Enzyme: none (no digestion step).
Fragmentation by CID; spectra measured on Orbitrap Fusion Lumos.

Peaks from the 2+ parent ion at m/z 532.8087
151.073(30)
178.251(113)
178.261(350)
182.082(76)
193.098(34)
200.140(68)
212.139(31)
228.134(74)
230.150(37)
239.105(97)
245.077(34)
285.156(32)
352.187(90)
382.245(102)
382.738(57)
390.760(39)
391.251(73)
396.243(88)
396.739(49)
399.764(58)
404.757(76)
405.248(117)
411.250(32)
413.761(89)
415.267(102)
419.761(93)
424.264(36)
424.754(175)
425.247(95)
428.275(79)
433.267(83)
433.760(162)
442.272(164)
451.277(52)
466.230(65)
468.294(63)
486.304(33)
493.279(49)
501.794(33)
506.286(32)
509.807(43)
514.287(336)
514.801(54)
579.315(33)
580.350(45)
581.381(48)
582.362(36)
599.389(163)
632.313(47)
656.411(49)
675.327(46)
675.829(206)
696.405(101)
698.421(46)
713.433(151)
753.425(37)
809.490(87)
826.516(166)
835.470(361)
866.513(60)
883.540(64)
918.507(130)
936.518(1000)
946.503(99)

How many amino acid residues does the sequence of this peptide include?
It contains 10 residues.

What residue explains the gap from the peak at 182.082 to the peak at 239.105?
Gap: 57.023 | Match: glycine (G) | Residue mass: 57.021

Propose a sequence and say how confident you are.
KTGKALNLGY
Confidence: firm

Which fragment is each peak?
182.082 [y1], 200.140 [internal-KA], 212.139 [b2-H2O], 228.134 [internal-LN], 230.150 [b2], 239.105 [y2], 285.156 [internal-NLG], 352.187 [y3], 404.757 [b8-H2O^2], 405.248 [b8-NH3^2], 413.761 [b8^2], 415.267 [b4], 433.267 [b9-H2O^2], 433.760 [b9-NH3^2], 442.272 [b9^2], 466.230 [y4], 468.294 [b5-H2O], 486.304 [b5], 579.315 [y5], 581.381 [b6-H2O], 582.362 [b6-NH3], 599.389 [b6], 696.405 [b7-NH3], 713.433 [b7], 809.490 [b8-NH3], 826.516 [b8], 835.470 [y8], 866.513 [b9-NH3], 883.540 [b9], 918.507 [y9-H2O], 936.518 [y9]

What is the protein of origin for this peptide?
Collagen alpha-3(VI) chain (COL6A3, P12111), residues 909 to 918.

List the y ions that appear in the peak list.
y1, y2, y3, y4, y5, y8 and y9.

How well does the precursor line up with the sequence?
Theoretical m/z 532.8086; mass error +0.2 ppm.

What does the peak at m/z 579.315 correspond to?
m/z 579.315 is due to y5, that is, the last 5 residues (LNLGY), charge 1+.